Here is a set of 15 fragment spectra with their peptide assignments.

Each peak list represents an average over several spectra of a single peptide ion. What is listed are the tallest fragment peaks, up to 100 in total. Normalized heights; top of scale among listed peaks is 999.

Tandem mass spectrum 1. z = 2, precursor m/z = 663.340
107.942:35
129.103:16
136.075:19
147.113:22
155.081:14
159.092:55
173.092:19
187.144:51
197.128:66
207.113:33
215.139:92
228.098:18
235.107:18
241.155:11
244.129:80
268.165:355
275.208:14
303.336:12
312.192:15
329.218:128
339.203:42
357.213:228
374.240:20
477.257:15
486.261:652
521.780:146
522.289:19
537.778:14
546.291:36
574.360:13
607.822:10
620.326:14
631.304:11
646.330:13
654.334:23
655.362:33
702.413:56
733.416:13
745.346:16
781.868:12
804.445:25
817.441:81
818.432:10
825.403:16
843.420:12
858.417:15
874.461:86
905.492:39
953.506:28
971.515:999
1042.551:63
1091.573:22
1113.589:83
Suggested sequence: AYWTALTEDKK - 90%
Mods: none; Backbone bonds with an ion: 7 of 10
Labelled peaks:
mz,ion
147.113,y1
275.208,y2
620.326,y5
733.416,y6
804.445,y7
905.492,y8
1091.573,y9
546.291,y9 2+
235.107,b2
129.103,y1-H2O
537.778,y9-NH3 2+
207.113,a2
654.334,precursor-H2O 2+
136.075,imm. Y
159.092,imm. W

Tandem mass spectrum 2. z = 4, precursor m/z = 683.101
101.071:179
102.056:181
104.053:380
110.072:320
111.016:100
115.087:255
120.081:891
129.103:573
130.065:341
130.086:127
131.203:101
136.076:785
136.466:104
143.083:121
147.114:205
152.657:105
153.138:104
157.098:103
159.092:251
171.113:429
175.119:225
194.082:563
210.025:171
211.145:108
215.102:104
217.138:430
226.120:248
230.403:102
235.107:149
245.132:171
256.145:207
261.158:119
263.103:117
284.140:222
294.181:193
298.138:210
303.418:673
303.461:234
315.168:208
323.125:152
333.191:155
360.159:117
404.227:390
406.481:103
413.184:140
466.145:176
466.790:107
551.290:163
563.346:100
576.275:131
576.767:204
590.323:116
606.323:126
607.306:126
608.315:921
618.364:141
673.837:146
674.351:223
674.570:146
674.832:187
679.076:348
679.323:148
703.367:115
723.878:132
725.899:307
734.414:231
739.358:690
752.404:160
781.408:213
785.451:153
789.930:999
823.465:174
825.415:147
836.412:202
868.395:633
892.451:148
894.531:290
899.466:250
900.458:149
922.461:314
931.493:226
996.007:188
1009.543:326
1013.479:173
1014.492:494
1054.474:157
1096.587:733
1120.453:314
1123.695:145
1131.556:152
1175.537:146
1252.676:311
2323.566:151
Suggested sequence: ASIGNVKLRLAPDDQPWEMGFAASR - 90%
Mods: none; Backbone bonds with an ion: 11 of 24
Labelled peaks:
mz,ion
175.119,y1
333.191,y3
404.227,y4
551.290,y5
608.315,y6
739.358,y7
868.395,y8
1054.474,y9
576.275,y10 2+
1123.695,b11
725.899,b14 2+
789.930,b15 2+
931.493,b17 2+
996.007,b18 2+
245.132,y2-NH3
315.168,y3-H2O
781.408,b15-NH3 2+
413.184,int. PWE
101.071,imm. Q
102.056,imm. E
104.053,imm. M
120.081,imm. F
159.092,imm. W

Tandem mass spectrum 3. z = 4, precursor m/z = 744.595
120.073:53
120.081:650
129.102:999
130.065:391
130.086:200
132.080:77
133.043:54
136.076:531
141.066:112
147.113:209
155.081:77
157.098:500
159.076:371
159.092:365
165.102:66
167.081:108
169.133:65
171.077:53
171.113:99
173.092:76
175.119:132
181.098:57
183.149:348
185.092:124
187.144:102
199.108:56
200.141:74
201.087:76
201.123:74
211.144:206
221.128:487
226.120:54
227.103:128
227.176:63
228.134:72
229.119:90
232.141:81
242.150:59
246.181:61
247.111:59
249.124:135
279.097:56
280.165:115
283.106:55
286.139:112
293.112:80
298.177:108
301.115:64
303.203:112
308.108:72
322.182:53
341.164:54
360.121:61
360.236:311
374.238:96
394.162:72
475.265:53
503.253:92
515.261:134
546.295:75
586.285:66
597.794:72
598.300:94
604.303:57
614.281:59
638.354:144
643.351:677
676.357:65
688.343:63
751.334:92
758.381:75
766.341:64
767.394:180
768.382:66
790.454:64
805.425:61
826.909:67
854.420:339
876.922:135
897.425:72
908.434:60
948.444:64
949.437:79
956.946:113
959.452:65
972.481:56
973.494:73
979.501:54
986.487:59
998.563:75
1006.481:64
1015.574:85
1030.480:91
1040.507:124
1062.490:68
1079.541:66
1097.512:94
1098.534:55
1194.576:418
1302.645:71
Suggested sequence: DAEGN[Deamidated]ITTIFC[Carbamidomethyl]TYDADTLSKDPADGRK - 90%
Mods: deamidation on N5 and carbamidomethylation on C11; Backbone bonds with an ion: 12 of 26
Labelled peaks:
mz,ion
147.113,y1
303.203,y2
360.236,y3
475.265,y4
159.092,y4 3+
546.295,y5
643.351,y6
322.182,y6 2+
758.381,y7
973.494,y9
1302.645,y12
876.922,y16 2+
956.946,y17 2+
1030.480,y18 2+
129.102,y1-H2O
130.086,y1-NH3
948.444,y17-NH3 2+
159.076,a2
286.139,int. GN[Deamidated]I
120.081,imm. F
133.043,imm. C(cam)
136.076,imm. Y

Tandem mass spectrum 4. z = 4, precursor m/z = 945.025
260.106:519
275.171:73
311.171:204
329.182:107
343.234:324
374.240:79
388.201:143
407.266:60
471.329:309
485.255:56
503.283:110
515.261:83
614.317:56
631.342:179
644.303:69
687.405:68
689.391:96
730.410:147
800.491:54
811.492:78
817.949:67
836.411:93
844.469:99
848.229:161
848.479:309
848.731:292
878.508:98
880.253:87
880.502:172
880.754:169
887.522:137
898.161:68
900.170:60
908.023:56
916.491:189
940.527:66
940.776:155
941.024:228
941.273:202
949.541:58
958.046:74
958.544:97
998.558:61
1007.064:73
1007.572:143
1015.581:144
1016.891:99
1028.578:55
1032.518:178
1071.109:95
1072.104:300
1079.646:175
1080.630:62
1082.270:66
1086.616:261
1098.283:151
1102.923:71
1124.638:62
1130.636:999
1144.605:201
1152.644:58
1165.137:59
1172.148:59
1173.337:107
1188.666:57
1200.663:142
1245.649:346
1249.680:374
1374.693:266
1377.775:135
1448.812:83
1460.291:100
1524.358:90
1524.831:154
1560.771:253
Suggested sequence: C[Carbamidomethyl]VKPPIVIGDISRPAPITVEWAKYAQSLTDKPVK - 99%
Mods: carbamidomethylation on C1; Backbone bonds with an ion: 17 of 33
Labelled peaks:
mz,ion
343.234,y3
471.329,y4
687.405,y6
800.491,y7
887.522,y8
1015.581,y9
1086.616,y10
1249.680,y11
1377.775,y12
689.391,y12 2+
1448.812,y13
817.949,y14 2+
900.170,y24 3+
1098.283,y30 3+
1130.636,y31 3+
848.229,y31 4+
1173.337,y32 3+
880.253,y32 4+
260.106,b2
388.201,b3
485.255,b4
958.046,b18 2+
1007.572,b19 2+
1072.104,b20 2+
1165.137,b21 2+
1200.663,b22 2+
1102.923,b30 3+
998.558,y9-NH3
949.541,b18-NH3 2+
940.527,precursor-H2O 4+
940.776,precursor-NH3 4+
311.171,int. QSL-H2O
329.182,int. QSL
407.266,int. PPIV
515.261,int. EWAK
848.479,y31 4+ isotope
848.731,y31 4+ 2nd isotope
880.502,y32 4+ isotope
880.754,y32 4+ 2nd isotope
941.024,precursor-NH3 4+ isotope
941.273,precursor-NH3 4+ 2nd isotope
958.544,b18 2+ isotope

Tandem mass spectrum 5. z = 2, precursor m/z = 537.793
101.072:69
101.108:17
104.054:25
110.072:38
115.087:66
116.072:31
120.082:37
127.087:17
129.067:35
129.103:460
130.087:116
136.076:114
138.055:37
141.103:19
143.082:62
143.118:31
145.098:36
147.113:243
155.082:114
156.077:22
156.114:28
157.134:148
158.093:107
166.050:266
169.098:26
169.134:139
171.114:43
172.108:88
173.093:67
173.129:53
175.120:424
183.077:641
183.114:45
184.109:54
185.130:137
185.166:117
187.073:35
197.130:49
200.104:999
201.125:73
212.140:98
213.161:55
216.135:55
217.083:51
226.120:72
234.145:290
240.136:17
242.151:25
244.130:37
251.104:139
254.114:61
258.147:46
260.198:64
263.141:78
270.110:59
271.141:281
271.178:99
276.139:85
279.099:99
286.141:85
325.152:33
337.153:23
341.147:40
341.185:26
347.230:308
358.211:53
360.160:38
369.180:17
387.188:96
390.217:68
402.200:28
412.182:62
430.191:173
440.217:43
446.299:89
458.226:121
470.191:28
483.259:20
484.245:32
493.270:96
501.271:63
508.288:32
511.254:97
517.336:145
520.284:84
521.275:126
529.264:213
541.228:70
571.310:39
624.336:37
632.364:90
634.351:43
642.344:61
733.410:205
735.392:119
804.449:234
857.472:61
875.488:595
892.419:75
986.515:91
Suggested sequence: AQAATDAVISK - 99%
Mods: none; Backbone bonds with an ion: 9 of 10
Labelled peaks:
mz,ion
147.113,y1
234.145,y2
347.230,y3
446.299,y4
517.336,y5
632.364,y6
733.410,y7
804.449,y8
875.488,y9
200.104,b2
271.141,b3
129.103,y1-H2O
130.087,y1-NH3
216.135,y2-H2O
857.472,y9-H2O
986.515,y10-NH3
493.270,y10-H2O 2+
183.077,b2-NH3
254.114,b3-NH3
325.152,b4-NH3
541.228,b6-NH3
172.108,a2
115.087,int. AA-CO
143.082,int. AA
143.118,int. AV-CO
145.098,int. AT-CO
155.082,int. AT-H2O
171.114,int. AV
173.093,int. AT
173.129,int. IS-CO
183.114,int. IS-H2O
185.166,int. VI-CO
187.073,int. DA
201.125,int. IS
213.161,int. VI
217.083,int. TD
226.120,int. AAT-H2O
244.130,int. AAT
286.141,int. DAV
387.188,int. TDAV
101.072,imm. Q
101.108,imm. K

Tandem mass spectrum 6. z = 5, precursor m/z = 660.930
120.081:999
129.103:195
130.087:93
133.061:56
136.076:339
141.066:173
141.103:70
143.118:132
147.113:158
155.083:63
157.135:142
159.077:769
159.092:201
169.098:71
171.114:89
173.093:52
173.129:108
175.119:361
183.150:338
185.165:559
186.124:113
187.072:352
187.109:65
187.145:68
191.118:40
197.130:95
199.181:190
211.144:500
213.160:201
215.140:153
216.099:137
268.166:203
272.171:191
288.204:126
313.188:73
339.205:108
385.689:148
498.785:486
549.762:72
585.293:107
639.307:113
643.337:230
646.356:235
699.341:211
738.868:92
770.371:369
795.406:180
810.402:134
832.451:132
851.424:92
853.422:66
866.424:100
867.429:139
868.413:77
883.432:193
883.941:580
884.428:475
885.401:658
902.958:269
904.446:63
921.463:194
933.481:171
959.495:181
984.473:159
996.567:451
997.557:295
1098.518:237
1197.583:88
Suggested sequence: DASQITHQLLSLC[Carbamidomethyl]DHSLAIVNVDANC[Carbamidomethyl]HIR - 90%
Mods: carbamidomethylation on C13 and carbamidomethylation on C26; Backbone bonds with an ion: 10 of 28
Labelled peaks:
mz,ion
175.119,y1
288.204,y2
585.293,y4
699.341,y5
770.371,y6
385.689,y6 2+
885.401,y7
984.473,y8
1098.518,y9
549.762,y9 2+
1197.583,y10
187.072,b2
159.077,a2
313.188,int. VNV

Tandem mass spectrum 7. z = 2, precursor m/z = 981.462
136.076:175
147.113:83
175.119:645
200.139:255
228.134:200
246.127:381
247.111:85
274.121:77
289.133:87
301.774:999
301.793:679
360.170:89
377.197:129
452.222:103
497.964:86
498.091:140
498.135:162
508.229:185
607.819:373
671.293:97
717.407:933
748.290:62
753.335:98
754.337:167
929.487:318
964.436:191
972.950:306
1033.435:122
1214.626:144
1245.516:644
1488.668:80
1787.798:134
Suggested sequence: C[Carbamidomethyl]INGSTDERPDQLVAMR - 90%
Mods: carbamidomethylation on C1; Backbone bonds with an ion: 6 of 16
Labelled peaks:
mz,ion
175.119,y1
377.197,y3
717.407,y6
929.487,y8
1214.626,y10
607.819,y10 2+
274.121,b2
748.290,b7
1033.435,b9
1245.516,b11
1787.798,b16
289.133,y2-NH3
246.127,a2
360.170,a3
972.950,precursor-NH3 2+
200.139,int. IN-CO
228.134,int. IN

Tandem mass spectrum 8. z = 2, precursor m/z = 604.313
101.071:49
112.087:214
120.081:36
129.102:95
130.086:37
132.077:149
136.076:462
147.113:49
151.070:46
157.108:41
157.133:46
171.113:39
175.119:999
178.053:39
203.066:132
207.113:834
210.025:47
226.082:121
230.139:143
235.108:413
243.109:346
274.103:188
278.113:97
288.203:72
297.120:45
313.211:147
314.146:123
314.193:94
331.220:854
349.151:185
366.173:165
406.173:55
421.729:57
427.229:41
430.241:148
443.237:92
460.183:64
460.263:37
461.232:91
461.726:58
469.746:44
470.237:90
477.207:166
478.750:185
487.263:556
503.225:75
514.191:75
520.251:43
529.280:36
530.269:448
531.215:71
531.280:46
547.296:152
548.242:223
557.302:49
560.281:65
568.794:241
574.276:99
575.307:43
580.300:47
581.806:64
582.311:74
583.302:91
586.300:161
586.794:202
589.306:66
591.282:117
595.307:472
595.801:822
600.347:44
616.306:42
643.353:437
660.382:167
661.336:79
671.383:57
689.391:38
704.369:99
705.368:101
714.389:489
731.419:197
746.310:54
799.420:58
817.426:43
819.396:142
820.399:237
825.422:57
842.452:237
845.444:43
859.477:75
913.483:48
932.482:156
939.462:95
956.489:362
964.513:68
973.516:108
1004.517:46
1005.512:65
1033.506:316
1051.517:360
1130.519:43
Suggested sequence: AYNQALSERR - 99%
Mods: none; Backbone bonds with an ion: 9 of 9
Labelled peaks:
mz,ion
175.119,y1
331.220,y2
460.263,y3
547.296,y4
660.382,y5
731.419,y6
859.477,y7
430.241,y7 2+
973.516,y8
487.263,y8 2+
568.794,y9 2+
235.108,b2
349.151,b3
477.207,b4
548.242,b5
661.336,b6
1033.506,b9
157.108,y1-H2O
313.211,y2-H2O
314.193,y2-NH3
443.237,y3-NH3
529.280,y4-H2O
530.269,y4-NH3
643.353,y5-NH3
714.389,y6-NH3
842.452,y7-NH3
421.729,y7-NH3 2+
956.489,y8-NH3
478.750,y8-NH3 2+
560.281,y9-NH3 2+
460.183,b4-NH3
531.215,b5-NH3
207.113,a2
520.251,a5
1005.512,a9
595.307,precursor-H2O 2+
595.801,precursor-NH3 2+
243.109,int. NQ
278.113,int. YN
314.146,int. NQA
406.173,int. YNQ
427.229,int. NQAL
101.071,imm. Q
112.087,imm. R-NH3
136.076,imm. Y
531.280,y4-NH3 isotope

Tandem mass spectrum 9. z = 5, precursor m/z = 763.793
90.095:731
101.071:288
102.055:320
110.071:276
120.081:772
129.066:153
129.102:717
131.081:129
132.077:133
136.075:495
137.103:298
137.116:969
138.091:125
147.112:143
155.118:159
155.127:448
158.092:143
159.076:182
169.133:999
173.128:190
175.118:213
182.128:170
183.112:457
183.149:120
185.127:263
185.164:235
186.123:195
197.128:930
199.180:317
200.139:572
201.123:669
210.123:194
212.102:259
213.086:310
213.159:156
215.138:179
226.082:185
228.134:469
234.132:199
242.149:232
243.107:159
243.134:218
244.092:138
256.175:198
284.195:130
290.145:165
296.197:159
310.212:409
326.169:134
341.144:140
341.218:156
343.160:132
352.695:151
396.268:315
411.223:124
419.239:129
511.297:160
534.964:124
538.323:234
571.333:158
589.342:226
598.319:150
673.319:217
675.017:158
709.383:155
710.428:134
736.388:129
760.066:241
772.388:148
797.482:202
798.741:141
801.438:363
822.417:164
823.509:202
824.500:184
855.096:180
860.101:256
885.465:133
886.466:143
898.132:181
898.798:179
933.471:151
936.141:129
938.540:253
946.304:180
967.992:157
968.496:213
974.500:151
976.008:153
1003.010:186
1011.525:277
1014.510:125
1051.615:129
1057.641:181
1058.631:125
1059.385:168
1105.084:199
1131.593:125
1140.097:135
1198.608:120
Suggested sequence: ASNQGEPVILDINADAGKAYADTVERLLGEERPFR - 90%
Mods: none; Backbone bonds with an ion: 12 of 34
Labelled peaks:
mz,ion
175.118,y1
419.239,y3
210.123,y3 2+
352.695,y5 2+
801.438,y13 2+
976.008,y16 2+
1011.525,y17 2+
736.388,y19 3+
760.066,y20 3+
860.101,y23 3+
936.141,y25 3+
159.076,b2
1014.510,b20 2+
158.092,y1-NH3
885.465,y15-H2O 2+
1003.010,y17-NH3 2+
131.081,a2
101.071,imm. Q
102.055,imm. E
120.081,imm. F
136.075,imm. Y

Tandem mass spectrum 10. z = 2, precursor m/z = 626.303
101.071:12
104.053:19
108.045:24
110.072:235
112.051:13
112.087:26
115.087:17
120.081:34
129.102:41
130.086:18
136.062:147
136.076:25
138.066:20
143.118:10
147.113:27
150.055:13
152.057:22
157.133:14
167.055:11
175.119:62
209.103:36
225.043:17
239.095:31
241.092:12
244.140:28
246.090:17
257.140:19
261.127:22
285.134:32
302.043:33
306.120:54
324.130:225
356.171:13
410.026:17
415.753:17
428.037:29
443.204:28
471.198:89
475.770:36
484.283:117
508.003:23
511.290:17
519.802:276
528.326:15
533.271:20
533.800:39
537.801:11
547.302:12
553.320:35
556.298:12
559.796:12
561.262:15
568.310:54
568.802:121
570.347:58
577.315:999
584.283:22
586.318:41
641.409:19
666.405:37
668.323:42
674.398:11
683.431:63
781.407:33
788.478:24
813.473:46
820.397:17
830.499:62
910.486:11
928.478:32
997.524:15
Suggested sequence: DAHFIGLRS[Phospho]R - 99%
Mods: phosphorylation on S9; Backbone bonds with an ion: 6 of 9
Labelled peaks:
mz,ion
175.119,y1
668.323,y5
781.407,y6
928.478,y7
533.271,y8 2+
324.130,b3
471.198,b4
584.283,b5
910.486,b8
244.140,y2-H3PO4
570.347,y5-H3PO4
683.431,y6-H3PO4
830.499,y7-H3PO4
415.753,y7-H3PO4 2+
484.283,y8-H3PO4 2+
519.802,y9-H3PO4 2+
306.120,b3-H2O
443.204,a4
577.315,precursor-H3PO4 2+
209.103,int. AH
257.140,int. HF-CO
285.134,int. HF
356.171,int. AHF
110.072,imm. H
112.087,imm. R-NH3
120.081,imm. F

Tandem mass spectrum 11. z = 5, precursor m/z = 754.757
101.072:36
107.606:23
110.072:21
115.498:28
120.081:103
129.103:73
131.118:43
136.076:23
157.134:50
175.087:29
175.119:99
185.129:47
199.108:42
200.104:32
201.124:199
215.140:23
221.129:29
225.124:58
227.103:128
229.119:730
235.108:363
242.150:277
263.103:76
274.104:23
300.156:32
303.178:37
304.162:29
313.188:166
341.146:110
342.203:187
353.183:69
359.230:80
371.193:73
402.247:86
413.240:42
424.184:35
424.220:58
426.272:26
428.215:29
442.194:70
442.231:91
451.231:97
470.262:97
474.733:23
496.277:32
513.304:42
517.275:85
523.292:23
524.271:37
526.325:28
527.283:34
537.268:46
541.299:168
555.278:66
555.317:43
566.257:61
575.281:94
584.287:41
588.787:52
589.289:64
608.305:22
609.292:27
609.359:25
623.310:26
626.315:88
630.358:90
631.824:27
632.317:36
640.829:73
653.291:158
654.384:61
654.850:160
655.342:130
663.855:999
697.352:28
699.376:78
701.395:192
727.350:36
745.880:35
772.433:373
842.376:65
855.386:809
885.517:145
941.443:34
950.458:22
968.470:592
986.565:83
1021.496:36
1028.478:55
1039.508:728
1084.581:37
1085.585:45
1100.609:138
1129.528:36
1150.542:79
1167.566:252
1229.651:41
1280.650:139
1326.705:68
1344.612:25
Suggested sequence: DFDGTFTFDEKNPAADKVNVTINTTSVDTNHAER - 90%
Mods: none; Backbone bonds with an ion: 9 of 33
Labelled peaks:
mz,ion
175.119,y1
304.162,y2
727.350,y6
842.376,y7
941.443,y8
1028.478,y9
1129.528,y10
1344.612,y12
263.103,b2
235.108,a2
110.072,imm. H
120.081,imm. F

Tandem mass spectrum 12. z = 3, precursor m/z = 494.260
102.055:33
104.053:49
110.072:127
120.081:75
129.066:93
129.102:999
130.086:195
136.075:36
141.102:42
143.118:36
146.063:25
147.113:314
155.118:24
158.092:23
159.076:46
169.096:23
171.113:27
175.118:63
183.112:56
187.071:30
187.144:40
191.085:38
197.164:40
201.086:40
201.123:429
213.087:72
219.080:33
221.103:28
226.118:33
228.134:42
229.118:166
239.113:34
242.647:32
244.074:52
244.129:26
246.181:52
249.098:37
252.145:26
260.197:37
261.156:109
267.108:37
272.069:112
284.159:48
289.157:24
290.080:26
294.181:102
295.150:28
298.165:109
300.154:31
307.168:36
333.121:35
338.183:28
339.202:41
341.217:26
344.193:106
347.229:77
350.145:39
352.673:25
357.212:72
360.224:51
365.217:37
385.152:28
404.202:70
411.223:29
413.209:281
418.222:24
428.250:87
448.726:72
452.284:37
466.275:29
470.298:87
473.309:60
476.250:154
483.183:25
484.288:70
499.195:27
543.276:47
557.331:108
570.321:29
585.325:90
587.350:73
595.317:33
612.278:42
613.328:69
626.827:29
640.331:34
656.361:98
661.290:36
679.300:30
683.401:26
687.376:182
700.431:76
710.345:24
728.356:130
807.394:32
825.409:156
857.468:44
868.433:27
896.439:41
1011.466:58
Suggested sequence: DLKIDAPDEHTVK - 99%
Mods: none; Backbone bonds with an ion: 11 of 12
Labelled peaks:
mz,ion
147.113,y1
246.181,y2
347.229,y3
484.288,y4
242.647,y4 2+
613.328,y5
307.168,y5 2+
728.356,y6
825.409,y7
413.209,y7 2+
896.439,y8
448.726,y8 2+
1011.466,y9
626.827,y11 2+
418.222,y11 3+
229.118,b2
357.212,b3
470.298,b4
585.325,b5
656.361,b6
868.433,b8
129.102,y1-H2O
130.086,y1-NH3
466.275,y4-H2O
595.317,y5-H2O
298.165,y5-H2O 2+
710.345,y6-H2O
807.394,y7-H2O
404.202,y7-H2O 2+
339.202,b3-H2O
452.284,b4-H2O
284.159,b5-H2O 2+
201.123,a2
557.331,a5
141.102,int. AP-CO
159.076,int. DA-CO
169.096,int. AP
187.071,int. DA
213.087,int. PD
221.103,int. HT-H2O
239.113,int. HT
249.098,int. EH-H2O
267.108,int. EH
300.154,int. IDA
338.183,int. HTV
428.250,int. KIDA
483.183,int. DEHT
679.300,int. PDEHTV
102.055,imm. E
110.072,imm. H

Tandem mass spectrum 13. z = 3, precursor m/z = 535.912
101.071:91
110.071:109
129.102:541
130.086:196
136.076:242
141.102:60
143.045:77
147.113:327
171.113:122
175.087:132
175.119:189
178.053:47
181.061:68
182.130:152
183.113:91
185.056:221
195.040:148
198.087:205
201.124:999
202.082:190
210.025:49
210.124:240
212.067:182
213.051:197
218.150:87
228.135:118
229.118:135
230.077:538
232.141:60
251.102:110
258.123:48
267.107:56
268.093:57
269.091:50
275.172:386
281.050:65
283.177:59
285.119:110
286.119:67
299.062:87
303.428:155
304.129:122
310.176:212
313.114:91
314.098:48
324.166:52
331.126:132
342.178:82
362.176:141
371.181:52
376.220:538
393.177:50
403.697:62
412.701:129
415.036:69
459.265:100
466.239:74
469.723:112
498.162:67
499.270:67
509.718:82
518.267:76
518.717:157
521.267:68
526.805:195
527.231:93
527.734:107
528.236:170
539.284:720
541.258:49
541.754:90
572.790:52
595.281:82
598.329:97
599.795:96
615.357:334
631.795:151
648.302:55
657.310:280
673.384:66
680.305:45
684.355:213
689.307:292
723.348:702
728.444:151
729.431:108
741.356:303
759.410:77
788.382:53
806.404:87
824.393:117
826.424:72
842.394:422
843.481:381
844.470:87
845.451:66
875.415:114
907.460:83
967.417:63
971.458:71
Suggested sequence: DLDYQTM[Oxidation]KEYQR - 99%
Mods: oxidation on M7; Backbone bonds with an ion: 6 of 11
Labelled peaks:
mz,ion
175.119,y1
466.239,y3
595.281,y4
971.458,y7
631.795,y9 2+
689.307,y10 2+
229.118,b2
806.404,y6-CH4SO
907.460,y7-CH4SO
541.258,y8-H2O 2+
541.754,y8-NH3 2+
599.795,y9-CH4SO 2+
657.310,y10-CH4SO 2+
680.305,y10-H2O 2+
201.124,a2
101.071,imm. Q
136.076,imm. Y

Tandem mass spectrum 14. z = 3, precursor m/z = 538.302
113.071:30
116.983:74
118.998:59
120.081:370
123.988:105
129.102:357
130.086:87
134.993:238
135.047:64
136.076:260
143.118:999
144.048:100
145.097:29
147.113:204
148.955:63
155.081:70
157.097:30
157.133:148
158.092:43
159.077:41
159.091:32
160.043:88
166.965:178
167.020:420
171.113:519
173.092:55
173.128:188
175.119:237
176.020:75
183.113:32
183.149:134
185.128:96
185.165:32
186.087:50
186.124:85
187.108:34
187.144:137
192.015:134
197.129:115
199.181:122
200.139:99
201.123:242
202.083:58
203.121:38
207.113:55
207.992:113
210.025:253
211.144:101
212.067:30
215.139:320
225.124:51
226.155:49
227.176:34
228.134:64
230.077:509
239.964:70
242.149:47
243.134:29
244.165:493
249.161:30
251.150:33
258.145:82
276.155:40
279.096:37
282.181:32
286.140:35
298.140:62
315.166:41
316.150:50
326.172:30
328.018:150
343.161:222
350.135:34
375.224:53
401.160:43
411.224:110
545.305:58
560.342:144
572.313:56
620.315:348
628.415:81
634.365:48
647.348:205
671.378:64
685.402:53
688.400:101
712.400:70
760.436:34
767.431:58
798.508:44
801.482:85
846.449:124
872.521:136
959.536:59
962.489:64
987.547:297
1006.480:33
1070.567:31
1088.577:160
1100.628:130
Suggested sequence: AVDNLIDALQGKVEK - 99%
Mods: none; Backbone bonds with an ion: 11 of 14
Labelled peaks:
mz,ion
147.113,y1
276.155,y2
375.224,y3
560.342,y5
688.400,y6
801.482,y7
872.521,y8
987.547,y9
1100.628,y10
171.113,b2
286.140,b3
129.102,y1-H2O
130.086,y1-NH3
671.378,y6-NH3
143.118,a2
258.145,a3
343.161,int. DNL

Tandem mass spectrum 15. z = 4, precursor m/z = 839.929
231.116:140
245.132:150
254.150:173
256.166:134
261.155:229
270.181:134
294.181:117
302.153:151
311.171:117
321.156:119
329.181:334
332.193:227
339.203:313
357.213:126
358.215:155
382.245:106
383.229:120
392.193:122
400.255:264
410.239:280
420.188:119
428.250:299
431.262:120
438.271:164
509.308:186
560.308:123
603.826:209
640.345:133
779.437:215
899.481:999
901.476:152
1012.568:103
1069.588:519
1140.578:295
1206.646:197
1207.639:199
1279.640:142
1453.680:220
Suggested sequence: ASLGVVMAAGGYPGDYRTGDVIHGLPLEEVAGGK - 90%
Mods: none; Backbone bonds with an ion: 11 of 33
Labelled peaks:
mz,ion
261.155,y3
332.193,y4
431.262,y5
560.308,y6
899.481,y9
1012.568,y10
1069.588,y11
1206.646,y12
603.826,y12 2+
1140.578,y22 2+
329.181,b4
428.250,b5
254.150,b3-H2O
311.171,b4-H2O
410.239,b5-H2O
509.308,b6-H2O
640.345,b7-H2O
400.255,a5
231.116,int. VM
256.166,int. GVV
270.181,int. LGV
302.153,int. VMA
357.213,int. SLGV
1207.639,y12 isotope

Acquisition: This sample is of Escherichia coli origin. These are HCD spectra.